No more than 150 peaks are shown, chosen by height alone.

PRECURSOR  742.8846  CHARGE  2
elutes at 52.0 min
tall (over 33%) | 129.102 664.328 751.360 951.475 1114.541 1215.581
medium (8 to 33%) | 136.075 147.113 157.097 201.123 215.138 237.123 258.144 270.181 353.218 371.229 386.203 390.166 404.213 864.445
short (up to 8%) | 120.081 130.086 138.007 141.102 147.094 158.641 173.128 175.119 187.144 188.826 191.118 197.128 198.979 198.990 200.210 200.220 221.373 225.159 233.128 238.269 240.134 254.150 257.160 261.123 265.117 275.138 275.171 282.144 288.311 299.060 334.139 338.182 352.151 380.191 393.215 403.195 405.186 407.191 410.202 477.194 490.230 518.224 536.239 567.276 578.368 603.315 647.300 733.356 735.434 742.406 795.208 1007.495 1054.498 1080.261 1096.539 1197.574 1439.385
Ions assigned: a2 (129.102), y1-NH3 (130.086), immonium Y (136.075), y1 (147.113), b2 (157.097), internal SL-CO (173.128), internal IT-CO (187.144), internal IT-H2O (197.128), internal SL (201.123), internal IT (215.138), internal PY-CO (233.128), internal TY-CO (237.123), y2-H2O (257.160), y2-NH3 (258.144), internal PY (261.123), internal TY (265.117), b3 (270.181), y2 (275.171), internal TYS-H2O (334.139), internal TYS (352.151), b4-H2O (353.218), b4 (371.229), y3-H2O (386.203), internal PYE (390.166), y3 (404.213), internal SPYE (477.194), internal PYEQ (518.224), y4 (567.276), b6-H2O (603.315), y5-NH3 (647.300), y5 (664.328), y6-H2O (733.356), y6 (751.360), y7 (864.445), y8 (951.475), y9 (1114.541), y10-H2O (1197.574), y10 (1215.581)
Top candidate: GVITYSLSPYEQK (near certain, 99%)
Elemental formula: C68H105N15O22
Theoretical neutral mass: 1483.7559 Da
Precursor mass error: -0.8 ppm
Bond coverage: 11 of 12
Source protein: Cytochrome b-c1 complex subunit 8 (G4VIZ2)
Location: 11-23
Taxon: Schistosoma mansoni
Precursor neutral mass: 1483.755 Da

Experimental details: Species sampled: Schistosoma mansoni. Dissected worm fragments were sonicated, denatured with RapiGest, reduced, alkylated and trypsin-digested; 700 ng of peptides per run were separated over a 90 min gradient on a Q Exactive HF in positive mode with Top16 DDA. Conditions of this sample: material: esophageal fragment of adult worm; time: adult, 45 days after mouse infection. Proteins were digested with trypsin. The data come from Q Exactive HF.